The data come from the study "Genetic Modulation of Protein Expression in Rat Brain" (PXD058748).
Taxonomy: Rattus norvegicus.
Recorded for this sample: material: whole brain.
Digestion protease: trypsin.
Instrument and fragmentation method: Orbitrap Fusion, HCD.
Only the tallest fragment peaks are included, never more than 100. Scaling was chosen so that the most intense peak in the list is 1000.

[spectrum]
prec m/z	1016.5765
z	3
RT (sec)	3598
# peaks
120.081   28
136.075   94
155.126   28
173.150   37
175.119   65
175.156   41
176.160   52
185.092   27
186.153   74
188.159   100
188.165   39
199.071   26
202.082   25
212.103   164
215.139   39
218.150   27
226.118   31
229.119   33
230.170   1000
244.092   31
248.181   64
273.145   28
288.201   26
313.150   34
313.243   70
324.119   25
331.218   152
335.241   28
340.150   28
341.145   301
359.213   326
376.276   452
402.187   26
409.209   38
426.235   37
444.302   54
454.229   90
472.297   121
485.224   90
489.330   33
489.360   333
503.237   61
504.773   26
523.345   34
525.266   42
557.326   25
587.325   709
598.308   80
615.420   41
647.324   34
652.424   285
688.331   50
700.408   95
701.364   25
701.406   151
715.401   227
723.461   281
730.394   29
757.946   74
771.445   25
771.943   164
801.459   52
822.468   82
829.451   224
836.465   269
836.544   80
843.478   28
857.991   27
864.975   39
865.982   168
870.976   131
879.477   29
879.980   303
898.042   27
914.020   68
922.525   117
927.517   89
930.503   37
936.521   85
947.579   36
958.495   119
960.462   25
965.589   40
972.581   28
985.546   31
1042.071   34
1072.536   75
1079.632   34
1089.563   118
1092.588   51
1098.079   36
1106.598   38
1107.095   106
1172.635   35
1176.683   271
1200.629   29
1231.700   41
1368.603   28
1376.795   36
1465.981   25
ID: (+229.16)-ELDLEENK(+229.16)LESLPNEIAYLK(+229.16) (confident)
Calculated monoisotopic mass: 3046.7047 Da
Mass error: +1.0 ppm
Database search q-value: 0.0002
Protein: Leucine-rich repeat protein SHOC-2 (Shoc2, Q6AYI5)
Residues: 452-471
Precursor neutral mass: 3046.708 Da
Peak annotations:
- y1 +K(+229.16), 376.276
- y2 +L, 489.360
- y3 +Y, 652.424
- y4 +A, 723.461
- y5 +I, 836.544
- y6 +E, 965.589
- y7 +N, 1079.632
- y8 +P, 1176.683
- y10 +SL, 1376.795
- b1 +(+229.16)-E, 359.213
- b2 +L, 472.297
- b3 +D, 587.325
- b4 +L, 700.408
- b5 +E, 829.451
- b6 +E, 958.495
- b7 +N, 1072.536
- b8²⁺ +K(+229.16), 715.401
- b9²⁺ +L, 771.943
- b10²⁺ +E, 836.465
- b11²⁺ +S, 879.980
- b12²⁺ +L, 936.521
- b14²⁺ +PN, 1042.071
- b15²⁺ +E, 1106.598
- y6-H2O, 947.579
- y12-NH3²⁺, 801.459
- b11-H2O²⁺, 870.976
- b12-H2O²⁺, 927.517
- b15-NH3²⁺, 1098.079
- a1, 331.218
- a2, 444.302
- a6, 930.503
- PN internal, 212.103
- LD internal, 229.119
- EN internal, 244.092
- PNE internal, 341.145
- LPNE internal, 454.229
- PNEIA internal, 525.266
- PNEIAY internal, 688.331
- EENK(+229.16) internal, 730.394
- imm. Y, 136.075
- intact tag, 230.170